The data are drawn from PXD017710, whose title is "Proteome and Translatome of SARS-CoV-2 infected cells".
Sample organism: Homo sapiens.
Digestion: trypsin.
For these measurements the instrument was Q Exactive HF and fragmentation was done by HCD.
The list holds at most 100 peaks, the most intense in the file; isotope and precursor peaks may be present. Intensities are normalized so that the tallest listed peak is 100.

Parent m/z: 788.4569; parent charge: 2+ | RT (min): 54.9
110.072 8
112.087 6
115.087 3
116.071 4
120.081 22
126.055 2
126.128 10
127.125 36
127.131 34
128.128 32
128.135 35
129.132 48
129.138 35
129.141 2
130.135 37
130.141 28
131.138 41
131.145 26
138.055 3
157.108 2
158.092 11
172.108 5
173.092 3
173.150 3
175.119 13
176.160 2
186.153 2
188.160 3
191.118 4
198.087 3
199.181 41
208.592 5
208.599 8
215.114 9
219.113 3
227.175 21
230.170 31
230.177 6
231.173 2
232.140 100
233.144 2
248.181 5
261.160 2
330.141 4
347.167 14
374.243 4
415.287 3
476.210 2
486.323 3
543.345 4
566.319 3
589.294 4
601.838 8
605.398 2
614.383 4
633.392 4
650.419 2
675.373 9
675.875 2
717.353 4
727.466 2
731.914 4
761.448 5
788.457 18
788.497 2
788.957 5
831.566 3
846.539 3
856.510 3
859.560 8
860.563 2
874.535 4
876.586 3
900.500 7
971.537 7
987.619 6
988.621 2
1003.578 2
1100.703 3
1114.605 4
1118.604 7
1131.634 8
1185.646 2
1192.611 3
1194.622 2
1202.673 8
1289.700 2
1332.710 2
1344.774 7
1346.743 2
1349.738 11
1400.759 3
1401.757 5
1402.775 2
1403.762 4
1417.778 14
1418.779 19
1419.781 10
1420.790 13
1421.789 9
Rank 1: LIFAGK[TMT6plex]QLEDGR, probability 0.99
Modifications: a TMT 6/10/11-plex tag on K6
Calculated mass: 1574.8983 Da
Mass error: +0.6 ppm
Intensity explained: 80%
Backbone bonds with an ion: 10 of 11
Neutral mass: 1574.899 Da
Identified fragments: imm R-NH3 112.087, imm F 120.081, tag reporter 126.128, tag reporter 127.125, tag reporter 127.131, tag reporter 128.128, tag reporter 128.135, tag reporter 129.132, tag reporter 129.138, tag reporter 129.141, tag reporter 130.135, tag reporter 130.141, tag reporter 131.138, tag reporter 131.145, y1-H2O 157.108, y1-NH3 158.092, y1 175.119, int FA-CO 191.118, a2 199.181, y2-NH3 215.114, int FA 219.113, b2 227.175, whole tag 230.170, whole tag M+1 231.173, y2 232.140, y2 M+1 233.144, int IF 261.160, y3-NH3 330.141, y3 347.167, b3 374.243, int GK[TMT6plex] 415.287, y4 476.210, int K[TMT6plex]Q 486.323, int GK[TMT6plex]Q 543.345, y8²⁺ 566.319, y5 589.294, y9²⁺ 601.838, int AGK[TMT6plex]Q 614.383, int FAGK[TMT6plex] 633.392, y10²⁺ 675.373, y10²⁺ M+1 675.875, y6 717.353, y11²⁺ 731.914, prec²⁺ 788.457, prec²⁺ M+1 788.957, a6 831.566, b6 859.560, b6 M+1 860.563, b7 987.619, b7 M+1 988.621, b8 1100.703, y8-NH3 1114.605, y8 1131.634, y9-NH3 1185.646, y9 1202.673, y10-NH3 1332.710, b10 1344.774, y10 1349.738